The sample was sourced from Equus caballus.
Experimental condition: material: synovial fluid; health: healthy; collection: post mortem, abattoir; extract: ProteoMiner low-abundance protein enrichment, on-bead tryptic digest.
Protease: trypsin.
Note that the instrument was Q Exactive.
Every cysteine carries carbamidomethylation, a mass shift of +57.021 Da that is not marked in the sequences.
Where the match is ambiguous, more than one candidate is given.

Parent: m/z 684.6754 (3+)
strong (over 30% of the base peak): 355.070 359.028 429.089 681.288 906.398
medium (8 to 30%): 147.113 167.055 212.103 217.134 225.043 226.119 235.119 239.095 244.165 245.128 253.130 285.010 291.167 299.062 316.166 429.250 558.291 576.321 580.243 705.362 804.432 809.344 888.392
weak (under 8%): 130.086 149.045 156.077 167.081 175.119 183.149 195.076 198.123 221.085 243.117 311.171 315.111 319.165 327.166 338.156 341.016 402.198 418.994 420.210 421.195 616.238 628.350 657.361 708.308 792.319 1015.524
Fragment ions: 147.113 (y1 +K), 291.167 (y3 +GS), 420.210 (y4 +E), 580.243 (y5 +C), 681.288 (y6 +T), 809.344 (y7 +Q), 906.398 (y8 +P), 245.128 (b2 +FP), 576.321 (b5 +FAL), 705.362 (b6 +E), 804.432 (b7 +V), 130.086 (y1-NH3), 402.198 (y4-H2O), 792.319 (y7-NH3), 888.392 (y8-H2O), 1015.524 (b9-H2O), 217.134 (a2), 316.166 (int PFA), 327.166 (int PQT), 429.250 (int PFAL), 558.291 (int PFALE), 616.238 (int PQTCE), 657.361 (int PFALEV)
Proposed peptide: FPFALEVQTLPQTCEGSK (confidence 99%)
Mods: only the fixed ones | Elemental formula: C92H142N22O29S | Theoretical neutral mass: 2051.0034 Da | Precursor error: +0.5 ppm | Bond coverage: 11 of 17 | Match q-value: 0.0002 | Protein: Alpha-2-macroglobulin (A2M, F6RI47) | Location: 1341-1358 | Species: Equus caballus | Precursor neutral mass: 2051.004 Da | Stretches of unproven order: F1-P2, F3-L5, Q8-L10, G16-S17